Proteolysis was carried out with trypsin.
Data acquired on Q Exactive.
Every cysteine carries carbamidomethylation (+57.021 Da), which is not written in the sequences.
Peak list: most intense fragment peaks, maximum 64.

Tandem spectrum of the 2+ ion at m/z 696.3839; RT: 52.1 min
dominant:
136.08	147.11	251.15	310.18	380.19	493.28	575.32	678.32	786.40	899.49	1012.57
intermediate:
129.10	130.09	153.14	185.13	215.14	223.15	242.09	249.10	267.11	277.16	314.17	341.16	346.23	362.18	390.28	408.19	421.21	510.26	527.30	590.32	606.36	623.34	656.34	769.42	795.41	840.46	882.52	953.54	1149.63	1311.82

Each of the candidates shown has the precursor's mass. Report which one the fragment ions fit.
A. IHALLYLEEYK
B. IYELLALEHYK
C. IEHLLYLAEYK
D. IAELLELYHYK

The peptide is IEHLLYLAEYK (C). The counts of b and y ions that match are 5 for A, 4 for B, 15 for C and 5 for D.

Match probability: 0.99
Fragment assignments:
* 129.10 = y1-H2O
* 130.09 = y1-NH3
* 136.08 = imm Y
* 147.11 = y1
* 185.13 = int LA
* 215.14 = a2
* 223.15 = int HL-CO
* 249.10 = int EH-H2O
* 251.15 = int HL
* 267.11 = int EH
* 277.16 = int LY
* 310.18 = y2
* 314.17 = int LAE
* 362.18 = b3-H2O
* 380.19 = b3
* 421.21 = y3-H2O
* 493.28 = b4
* 510.26 = y4
* 527.30 = int HLLY
* 575.32 = y9++
* 606.36 = b5
* 623.34 = y5
* 769.42 = b6
* 786.40 = y6
* 882.52 = b7
* 899.49 = y7
* 953.54 = b8
* 1012.57 = y8
* 1149.63 = y9